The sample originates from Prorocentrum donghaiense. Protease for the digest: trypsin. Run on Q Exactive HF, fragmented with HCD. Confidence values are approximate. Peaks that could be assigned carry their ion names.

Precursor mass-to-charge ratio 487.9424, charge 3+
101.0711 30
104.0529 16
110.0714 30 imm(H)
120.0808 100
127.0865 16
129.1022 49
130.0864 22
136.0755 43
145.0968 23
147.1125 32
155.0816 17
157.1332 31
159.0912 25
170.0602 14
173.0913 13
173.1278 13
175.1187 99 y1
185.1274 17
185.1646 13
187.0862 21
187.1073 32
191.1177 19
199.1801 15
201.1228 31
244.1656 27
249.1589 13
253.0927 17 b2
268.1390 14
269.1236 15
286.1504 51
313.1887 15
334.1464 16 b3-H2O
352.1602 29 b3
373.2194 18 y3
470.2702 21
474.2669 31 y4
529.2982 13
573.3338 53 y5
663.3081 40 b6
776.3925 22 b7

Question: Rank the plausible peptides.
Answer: HDVPVDIIVTPTR
Assignment confidence: secure, 99%

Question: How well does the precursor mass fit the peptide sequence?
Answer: The computed m/z is 487.9402; the error is therefore +4.5 ppm.

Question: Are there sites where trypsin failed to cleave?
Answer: Count: 0.

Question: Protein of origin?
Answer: 5-formyltetrahydrofolate cyclo-ligase (PCOR1329_LOCUS20585, A0ABN9RGQ3, Prorocentrum cordatum), residues 216 to 228.